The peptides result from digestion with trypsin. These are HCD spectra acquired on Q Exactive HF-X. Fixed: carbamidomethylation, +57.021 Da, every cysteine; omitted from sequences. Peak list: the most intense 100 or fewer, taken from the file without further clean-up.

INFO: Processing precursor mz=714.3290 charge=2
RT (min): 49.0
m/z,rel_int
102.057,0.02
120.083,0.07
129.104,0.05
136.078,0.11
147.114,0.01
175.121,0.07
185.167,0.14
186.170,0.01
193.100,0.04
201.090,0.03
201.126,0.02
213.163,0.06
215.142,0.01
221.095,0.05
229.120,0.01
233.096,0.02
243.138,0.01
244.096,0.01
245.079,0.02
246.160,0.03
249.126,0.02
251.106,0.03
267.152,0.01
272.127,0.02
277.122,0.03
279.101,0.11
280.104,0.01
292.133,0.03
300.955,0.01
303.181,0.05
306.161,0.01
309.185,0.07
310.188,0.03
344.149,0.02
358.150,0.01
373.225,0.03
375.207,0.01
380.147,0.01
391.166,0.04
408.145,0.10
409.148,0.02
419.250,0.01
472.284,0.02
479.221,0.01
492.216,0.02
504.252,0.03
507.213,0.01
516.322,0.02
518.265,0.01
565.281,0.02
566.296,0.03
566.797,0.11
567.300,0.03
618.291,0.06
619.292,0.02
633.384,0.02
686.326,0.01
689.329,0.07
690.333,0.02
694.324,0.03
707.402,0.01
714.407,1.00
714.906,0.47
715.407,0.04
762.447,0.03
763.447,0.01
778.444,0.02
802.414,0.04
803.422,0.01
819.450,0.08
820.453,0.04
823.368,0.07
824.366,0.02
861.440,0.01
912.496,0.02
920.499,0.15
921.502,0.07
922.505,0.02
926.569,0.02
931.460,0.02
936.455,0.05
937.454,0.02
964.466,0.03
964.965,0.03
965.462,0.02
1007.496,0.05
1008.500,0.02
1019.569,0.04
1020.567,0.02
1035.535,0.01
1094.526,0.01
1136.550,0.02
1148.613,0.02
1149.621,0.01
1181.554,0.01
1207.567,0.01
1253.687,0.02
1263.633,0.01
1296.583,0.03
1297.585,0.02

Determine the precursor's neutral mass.
The calculation (m/z − 1.00728) × 2 returns 1426.643 Da.

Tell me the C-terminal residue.
The residue is arginine (R).

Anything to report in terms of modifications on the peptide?
No.

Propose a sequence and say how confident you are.
1) GYAEAIEEFDQR (0.90)

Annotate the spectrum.
102.06 imm E
120.08 imm F
136.08 imm Y
175.12 y1
193.10 a2
221.10 b2
272.13 int. AEA
292.13 b3
303.18 y2
391.17 int. FDQ
492.22 b5
504.25 y8++
565.28 y4
694.32 y5
823.37 y6
824.37 y6 isotope
936.46 y7
937.45 y7 isotope
1007.50 y8
1008.50 y8 isotope
1207.57 y10
Further peaks fit a co-eluting peptide: YDEVTGETILMR/2 at m/z 713.86, with b2 279.10, y2 306.16, b3 408.15, y3 419.25, b4 507.21, y5 633.38, y7 819.45, y8 920.50, y9 1019.57, y10 1148.61